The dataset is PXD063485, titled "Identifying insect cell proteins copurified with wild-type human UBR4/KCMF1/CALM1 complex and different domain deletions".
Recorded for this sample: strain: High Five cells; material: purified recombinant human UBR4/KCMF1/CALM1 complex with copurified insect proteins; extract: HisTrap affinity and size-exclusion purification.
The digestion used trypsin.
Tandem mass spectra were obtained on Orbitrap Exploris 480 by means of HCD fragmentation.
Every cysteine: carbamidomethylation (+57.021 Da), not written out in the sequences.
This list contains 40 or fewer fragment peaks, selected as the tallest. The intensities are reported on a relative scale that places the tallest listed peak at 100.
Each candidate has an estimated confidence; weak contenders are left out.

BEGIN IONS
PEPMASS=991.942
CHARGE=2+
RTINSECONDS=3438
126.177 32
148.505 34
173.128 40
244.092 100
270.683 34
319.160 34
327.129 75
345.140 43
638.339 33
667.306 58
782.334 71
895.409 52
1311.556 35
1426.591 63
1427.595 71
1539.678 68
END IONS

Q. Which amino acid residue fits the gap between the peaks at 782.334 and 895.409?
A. Here the gap is 113.075, a match for leucine or isoleucine (L/I) with its residue mass of 113.084.

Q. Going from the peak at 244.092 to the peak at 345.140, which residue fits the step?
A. The match is threonine (T): gap 101.048, residue mass 101.048.

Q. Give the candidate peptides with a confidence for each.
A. NETVIDCQQIDGYQGDK
Posterior probability: 0.99

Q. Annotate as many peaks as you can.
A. {"244.092": "b2", "319.160": "y3", "327.129": "b3-H2O", "345.140": "b3", "667.306": "y6", "782.334": "y7", "895.409": "y8", "1311.556": "y11", "1426.591": "y12", "1427.595": "y12 13C", "1539.678": "y13"}

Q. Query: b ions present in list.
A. b2 and b3.

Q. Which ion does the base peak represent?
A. For m/z 244.092, the assignment is b2: the first 2 residues (NE), charge 1+.

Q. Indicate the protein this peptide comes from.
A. Uncharacterized protein LOC113496765 (LOC113496765, A0A7E5VU75), residues 758 to 774 (not unique: other genes encoding it, 1).